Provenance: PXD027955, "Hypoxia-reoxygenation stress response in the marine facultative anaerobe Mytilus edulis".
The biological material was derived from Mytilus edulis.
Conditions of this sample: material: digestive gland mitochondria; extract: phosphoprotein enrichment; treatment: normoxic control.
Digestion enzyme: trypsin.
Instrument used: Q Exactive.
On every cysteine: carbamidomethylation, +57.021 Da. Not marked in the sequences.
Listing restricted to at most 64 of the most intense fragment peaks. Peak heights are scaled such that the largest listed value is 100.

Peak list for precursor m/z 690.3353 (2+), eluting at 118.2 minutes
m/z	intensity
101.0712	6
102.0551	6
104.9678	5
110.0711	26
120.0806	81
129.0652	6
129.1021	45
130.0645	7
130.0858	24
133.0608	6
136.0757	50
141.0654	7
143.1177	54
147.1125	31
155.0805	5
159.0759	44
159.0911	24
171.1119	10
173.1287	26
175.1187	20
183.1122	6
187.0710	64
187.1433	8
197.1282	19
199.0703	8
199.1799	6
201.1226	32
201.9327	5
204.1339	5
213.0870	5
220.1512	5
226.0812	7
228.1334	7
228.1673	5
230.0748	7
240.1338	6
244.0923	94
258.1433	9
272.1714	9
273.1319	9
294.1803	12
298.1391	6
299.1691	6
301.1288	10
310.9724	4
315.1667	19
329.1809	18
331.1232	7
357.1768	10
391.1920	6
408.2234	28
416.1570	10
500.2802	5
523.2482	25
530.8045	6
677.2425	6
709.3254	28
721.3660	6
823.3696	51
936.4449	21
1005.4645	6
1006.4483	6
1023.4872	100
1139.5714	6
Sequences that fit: {"DAGISINWDNFK": 0.99}
PTMs: none
Calculated mass: 1378.6517 Da
Precursor error: +3.1 ppm
Protein match: Lysosomal protein NCU-G1 (MEDL_42553, A0A8S3T7Z5)
Position in protein: 85-96
Taxon: Mytilus edulis
Peak labels: 101.0712 = internal AG-CO | 120.0806 = Imm-F | 129.0652 = internal AG | 129.1021 = y1-H2O | 130.0858 = y1-NH3 | 143.1177 = internal GI-CO | 147.1125 = y1 | 159.0759 = a2 | 159.0911 = Imm-W | 171.1119 = internal GI | 173.1287 = internal IS-CO | 183.1122 = internal IS-H2O | 187.0710 = b2 | 201.1226 = internal IS | 226.0812 = b3-H2O | 228.1334 = internal IN | 230.0748 = internal DN | 240.1338 = internal GIS-H2O | 244.0923 = b3 | 258.1433 = internal GIS | 273.1319 = internal NW-CO | 294.1803 = y2 | 301.1288 = internal NW | 315.1667 = internal SIN | 329.1809 = a4 | 357.1768 = b4 | 408.2234 = y3 | 416.1570 = internal NWD | 523.2482 = y4 | 709.3254 = y5 | 823.3696 = y6 | 1023.4872 = y8